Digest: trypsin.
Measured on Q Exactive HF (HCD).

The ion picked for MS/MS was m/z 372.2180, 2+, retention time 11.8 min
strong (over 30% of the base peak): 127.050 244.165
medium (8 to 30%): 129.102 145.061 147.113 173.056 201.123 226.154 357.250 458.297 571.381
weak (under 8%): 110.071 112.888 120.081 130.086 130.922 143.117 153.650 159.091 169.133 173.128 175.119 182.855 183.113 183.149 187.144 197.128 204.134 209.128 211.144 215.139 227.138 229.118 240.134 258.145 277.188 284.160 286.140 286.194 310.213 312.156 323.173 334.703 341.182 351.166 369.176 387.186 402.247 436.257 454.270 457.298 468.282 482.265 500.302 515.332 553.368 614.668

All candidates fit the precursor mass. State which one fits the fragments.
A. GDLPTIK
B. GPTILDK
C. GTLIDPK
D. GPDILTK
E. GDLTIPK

E - GDLTIPK. Number of matched b and y ions: 6 for A, 1 for B, 2 for C, 1 for D and 9 for E.

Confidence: 0.98
What each peak is:
129.10  y1-H2O
130.09  y1-NH3
145.06  a2
147.11  y1
173.06  b2
183.15  internal-IP-CO
187.14  internal-LT-CO
197.13  internal-LT-H2O
201.12  internal-DL-CO
211.14  internal-IP
215.14  internal-LT
226.15  y2-H2O
227.14  y2-NH3
229.12  internal-DL
244.17  y2
258.15  a3
277.19  y5-H2O^2+
286.14  b3
286.19  y5^2+
334.70  y6-H2O^2+
357.25  y3
369.18  b4-H2O
387.19  b4
458.30  y4
482.27  b5-H2O
553.37  y5-H2O
571.38  y5